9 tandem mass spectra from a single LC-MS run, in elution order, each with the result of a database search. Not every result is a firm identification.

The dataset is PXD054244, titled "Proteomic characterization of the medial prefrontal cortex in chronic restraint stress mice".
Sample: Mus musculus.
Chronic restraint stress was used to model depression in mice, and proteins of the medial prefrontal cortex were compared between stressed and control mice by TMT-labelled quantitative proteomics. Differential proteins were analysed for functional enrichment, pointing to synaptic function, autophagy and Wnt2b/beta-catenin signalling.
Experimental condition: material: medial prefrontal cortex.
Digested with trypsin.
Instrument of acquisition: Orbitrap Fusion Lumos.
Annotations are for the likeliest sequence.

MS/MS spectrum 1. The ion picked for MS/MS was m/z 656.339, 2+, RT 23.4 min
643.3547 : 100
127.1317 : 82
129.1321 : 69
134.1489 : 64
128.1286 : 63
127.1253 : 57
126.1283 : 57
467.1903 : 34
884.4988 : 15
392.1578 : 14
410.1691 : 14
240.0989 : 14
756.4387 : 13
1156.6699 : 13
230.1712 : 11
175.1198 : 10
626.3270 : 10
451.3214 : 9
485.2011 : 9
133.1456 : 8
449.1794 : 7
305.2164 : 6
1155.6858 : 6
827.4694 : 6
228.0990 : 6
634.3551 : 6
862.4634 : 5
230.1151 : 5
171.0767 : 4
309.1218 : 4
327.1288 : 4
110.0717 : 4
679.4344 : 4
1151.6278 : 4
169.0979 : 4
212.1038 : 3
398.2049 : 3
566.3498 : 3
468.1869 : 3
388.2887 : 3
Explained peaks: 175.1198 [y1]; 643.3547 [y6]; 756.4387 [y7]; 827.4694 [y8]; 884.4988 [y9]; 240.0989 [b2]; 327.1288 [b3]; 485.2011 [b5]; 626.3270 [y6-NH3]; 309.1218 [b3-H2O]; 410.1691 [b4-H2O]; 467.1903 [b5-H2O]; 212.1038 [a2]; 230.1151 [internal-TGA]; 398.2049 [internal-PATQ]
Likeliest peptide: Q(-nh3)QSTGAIPATQAR
Match confidence: long shot, 35%
Could also be: QQ(-nh3)STGAIPATQAR (long shot, 35%)
Localization is not certain.

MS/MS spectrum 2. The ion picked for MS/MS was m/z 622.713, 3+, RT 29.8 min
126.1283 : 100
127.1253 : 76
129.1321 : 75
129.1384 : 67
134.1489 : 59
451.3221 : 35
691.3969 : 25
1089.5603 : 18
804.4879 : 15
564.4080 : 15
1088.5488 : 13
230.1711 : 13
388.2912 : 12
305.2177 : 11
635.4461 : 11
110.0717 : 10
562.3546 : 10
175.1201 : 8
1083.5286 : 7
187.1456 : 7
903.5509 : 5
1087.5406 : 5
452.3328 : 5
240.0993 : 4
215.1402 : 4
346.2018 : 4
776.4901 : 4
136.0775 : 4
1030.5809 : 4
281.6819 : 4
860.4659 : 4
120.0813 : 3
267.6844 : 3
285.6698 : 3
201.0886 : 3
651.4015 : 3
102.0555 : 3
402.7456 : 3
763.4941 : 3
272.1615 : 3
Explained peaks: no assignments
Likeliest peptide: unknown

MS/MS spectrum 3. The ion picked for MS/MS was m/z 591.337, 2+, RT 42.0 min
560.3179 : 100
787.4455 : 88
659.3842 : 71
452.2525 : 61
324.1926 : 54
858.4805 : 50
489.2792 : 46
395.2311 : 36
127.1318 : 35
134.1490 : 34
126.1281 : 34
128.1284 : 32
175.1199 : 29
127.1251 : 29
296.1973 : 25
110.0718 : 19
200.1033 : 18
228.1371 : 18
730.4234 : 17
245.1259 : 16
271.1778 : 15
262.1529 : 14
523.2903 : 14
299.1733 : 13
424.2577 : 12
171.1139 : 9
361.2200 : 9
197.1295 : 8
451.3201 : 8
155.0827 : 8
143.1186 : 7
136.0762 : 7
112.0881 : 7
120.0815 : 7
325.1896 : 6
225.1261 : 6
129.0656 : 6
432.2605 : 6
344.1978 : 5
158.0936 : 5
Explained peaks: 175.1199 [y1]; 262.1529 [y2]; 361.2200 [y3]; 432.2605 [y4]; 489.2792 [y5]; 560.3179 [y6]; 659.3842 [y7]; 730.4234 [y8]; 787.4455 [y9]; 858.4805 [y10]; 225.1261 [b2]; 324.1926 [b3]; 395.2311 [b4]; 452.2525 [b5]; 523.2903 [b6]; 158.0936 [y1-NH3]; 245.1259 [y2-NH3]; 344.1978 [y3-NH3]; 197.1295 [a2]; 296.1973 [a3]; 424.2577 [a5]; 129.0656 [internal-AG]; 143.1186 [internal-VA-CO]; 171.1139 [internal-VA]; 200.1033 [internal-AGA]; 228.1371 [internal-VAG]; 299.1733 [internal-VAGA]; 112.0881 [imm(R-NH3)]
Likeliest peptide: Q(-nh3)LVAGAVAGAVSR
Match confidence: likely, 70%

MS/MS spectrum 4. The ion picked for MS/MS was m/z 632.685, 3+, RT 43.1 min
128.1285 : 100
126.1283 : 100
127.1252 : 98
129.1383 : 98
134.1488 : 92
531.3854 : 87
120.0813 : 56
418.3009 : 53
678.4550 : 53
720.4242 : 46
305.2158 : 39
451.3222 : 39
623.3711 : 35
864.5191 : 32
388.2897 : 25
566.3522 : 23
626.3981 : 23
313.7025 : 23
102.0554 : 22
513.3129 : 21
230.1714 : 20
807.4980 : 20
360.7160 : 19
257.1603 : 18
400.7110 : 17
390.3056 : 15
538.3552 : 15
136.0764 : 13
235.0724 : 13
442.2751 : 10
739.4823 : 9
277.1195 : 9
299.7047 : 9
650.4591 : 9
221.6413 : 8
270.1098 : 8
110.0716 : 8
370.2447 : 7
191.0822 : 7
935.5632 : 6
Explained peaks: 102.0554 [imm(E)]; 136.0764 [imm(Y)]
Likeliest peptide: ATLQRPPEARANPRYR
Match confidence: long shot, 15%
Could also be: NAELEKDAQNRLAPIGR isolated at M+1 (long shot, 15%)
Different peptides fit this precursor.

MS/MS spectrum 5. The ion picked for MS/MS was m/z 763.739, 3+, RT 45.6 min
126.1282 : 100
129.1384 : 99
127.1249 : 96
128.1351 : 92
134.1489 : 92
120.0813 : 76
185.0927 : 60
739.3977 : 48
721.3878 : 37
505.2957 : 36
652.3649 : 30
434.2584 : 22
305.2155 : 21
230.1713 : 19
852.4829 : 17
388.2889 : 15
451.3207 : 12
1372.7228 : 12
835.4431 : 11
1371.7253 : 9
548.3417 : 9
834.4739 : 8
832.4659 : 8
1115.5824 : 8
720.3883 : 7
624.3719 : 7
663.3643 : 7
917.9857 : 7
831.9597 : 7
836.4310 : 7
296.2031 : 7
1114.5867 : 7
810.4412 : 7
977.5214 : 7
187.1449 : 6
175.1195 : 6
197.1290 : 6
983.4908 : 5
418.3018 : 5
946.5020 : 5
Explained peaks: 175.1195 [y1]; 652.3649 [y5]; 739.3977 [y6]; 852.4829 [y7]; 946.5020 [y16²⁺]; 721.3878 [b7]; 834.4739 [y7-H2O]; 835.4431 [y7-NH3]
Likeliest peptide: LPEGVPQPARMPYISDKHPR isolated at M+1
Match confidence: likely, 75%

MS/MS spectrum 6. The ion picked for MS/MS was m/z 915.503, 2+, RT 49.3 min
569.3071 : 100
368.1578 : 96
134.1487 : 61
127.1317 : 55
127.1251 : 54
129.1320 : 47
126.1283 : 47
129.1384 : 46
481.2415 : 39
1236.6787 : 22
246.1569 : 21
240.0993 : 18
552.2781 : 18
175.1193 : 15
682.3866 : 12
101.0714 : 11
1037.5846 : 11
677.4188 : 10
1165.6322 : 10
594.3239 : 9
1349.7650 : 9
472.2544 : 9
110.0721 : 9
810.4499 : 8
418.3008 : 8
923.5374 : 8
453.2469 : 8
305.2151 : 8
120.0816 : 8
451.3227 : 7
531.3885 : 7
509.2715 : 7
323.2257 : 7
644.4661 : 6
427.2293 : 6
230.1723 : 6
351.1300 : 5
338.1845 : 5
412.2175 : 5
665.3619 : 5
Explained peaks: 175.1193 [y1]; 246.1569 [y2]; 472.2544 [y4]; 569.3071 [y5]; 682.3866 [y6]; 810.4499 [y7]; 923.5374 [y8]; 1037.5846 [y9]; 1165.6322 [y10]; 1236.6787 [y11]; 1349.7650 [y12]; 368.1578 [b3]; 481.2415 [b4]; 594.3239 [b5]; 665.3619 [b6]; 552.2781 [y5-NH3]; 240.0993 [b2-NH3]; 351.1300 [b3-NH3]; 101.0714 [a1]; 453.2469 [a4]; 427.2293 [internal-LAQN]
Likeliest peptide: QQQ(-nh3)LLAQNLQLPPEAR
Match confidence: long shot, 30%
Could also be: Q(-nh3)QQLLAQNLQLPPEAR (long shot, 25%); QQ(-nh3)QLLAQNLQLPPEAR (long shot, 25%)
Localization is not certain.

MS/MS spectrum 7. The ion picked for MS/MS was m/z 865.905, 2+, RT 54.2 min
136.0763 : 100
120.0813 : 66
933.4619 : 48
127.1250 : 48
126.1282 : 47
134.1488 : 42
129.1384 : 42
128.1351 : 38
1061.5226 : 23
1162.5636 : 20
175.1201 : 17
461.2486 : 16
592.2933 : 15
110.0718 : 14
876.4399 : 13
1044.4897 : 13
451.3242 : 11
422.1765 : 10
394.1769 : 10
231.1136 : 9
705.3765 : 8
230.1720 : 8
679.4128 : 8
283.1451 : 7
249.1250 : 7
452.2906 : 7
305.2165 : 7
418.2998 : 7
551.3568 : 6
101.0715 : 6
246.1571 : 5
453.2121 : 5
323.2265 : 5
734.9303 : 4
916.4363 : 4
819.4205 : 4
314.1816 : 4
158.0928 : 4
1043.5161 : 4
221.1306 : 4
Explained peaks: 175.1201 [y1]; 246.1571 [y2]; 461.2486 [y4]; 592.2933 [y5]; 705.3765 [y6]; 819.4205 [y7]; 876.4399 [y8]; 933.4619 [y9]; 1061.5226 [y10]; 1162.5636 [y11]; 422.1765 [b3]; 158.0928 [y1-NH3]; 916.4363 [y9-NH3]; 1043.5161 [y10-H2O]; 1044.4897 [y10-NH3]; 231.1136 [a2]; 394.1769 [a3]; 221.1306 [internal-FT-CO]; 249.1250 [internal-FT]; 101.0715 [imm(Q)]; 120.0813 [imm(F)]; 136.0763 [imm(Y)]
Likeliest peptide: Q(-nh3)FYFTQGGNLMSQAR
Match confidence: likely, 70%

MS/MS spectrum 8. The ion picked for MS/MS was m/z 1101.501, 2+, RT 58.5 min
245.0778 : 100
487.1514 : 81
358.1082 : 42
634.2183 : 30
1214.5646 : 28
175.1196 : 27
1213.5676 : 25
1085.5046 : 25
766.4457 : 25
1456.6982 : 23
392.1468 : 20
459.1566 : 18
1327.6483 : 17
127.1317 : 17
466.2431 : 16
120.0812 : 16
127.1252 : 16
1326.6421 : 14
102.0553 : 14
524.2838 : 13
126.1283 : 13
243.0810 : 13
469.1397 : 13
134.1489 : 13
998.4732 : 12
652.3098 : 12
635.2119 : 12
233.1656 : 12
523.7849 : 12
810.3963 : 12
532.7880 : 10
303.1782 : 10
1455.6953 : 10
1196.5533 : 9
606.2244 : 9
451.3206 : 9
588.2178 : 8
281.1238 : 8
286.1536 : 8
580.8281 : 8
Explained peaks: 175.1196 [y1]; 303.1782 [y2]; 466.2431 [y3]; 810.3963 [y6]; 998.4732 [y8]; 1085.5046 [y9]; 1213.5676 [y10]; 1326.6421 [y11]; 1455.6953 [y12]; 243.0810 [b2]; 358.1082 [b3]; 487.1514 [b4]; 634.2183 [b5]; 286.1536 [y2-NH3]; 469.1397 [b4-H2O]; 459.1566 [a4]; 606.2244 [a5]; 245.0778 [internal-DE]; 392.1468 [internal-DEF]; 102.0553 [imm(E)]; 120.0812 [imm(F)]; 1214.5646 [y10+i]; 1327.6483 [y11+i]
Likeliest peptide: Q(-nh3)MDEFIEIQSSTGTWYQR
Match confidence: likely, 70%

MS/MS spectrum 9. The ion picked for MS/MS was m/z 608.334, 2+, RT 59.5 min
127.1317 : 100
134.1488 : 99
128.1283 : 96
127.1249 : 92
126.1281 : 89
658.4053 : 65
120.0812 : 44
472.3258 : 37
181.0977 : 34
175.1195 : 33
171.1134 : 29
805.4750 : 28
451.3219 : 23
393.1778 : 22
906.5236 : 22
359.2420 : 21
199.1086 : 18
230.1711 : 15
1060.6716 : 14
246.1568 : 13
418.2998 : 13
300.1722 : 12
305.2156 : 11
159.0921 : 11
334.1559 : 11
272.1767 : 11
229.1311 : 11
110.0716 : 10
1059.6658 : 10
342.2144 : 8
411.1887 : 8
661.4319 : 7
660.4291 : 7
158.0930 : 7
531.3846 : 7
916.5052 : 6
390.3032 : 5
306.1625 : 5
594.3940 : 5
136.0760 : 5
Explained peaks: 175.1195 [y1]; 246.1568 [y2]; 359.2420 [y3]; 472.3258 [y4]; 658.4053 [y5]; 805.4750 [y6]; 906.5236 [y7]; 411.1887 [b4]; 158.0930 [y1-NH3]; 229.1311 [y2-NH3]; 342.2144 [y3-NH3]; 393.1778 [b4-H2O]; 120.0812 [imm(F)]; 159.0921 [imm(W)]
Likeliest peptide: Q(-nh3)TPTFWILAR
Match confidence: likely, 70%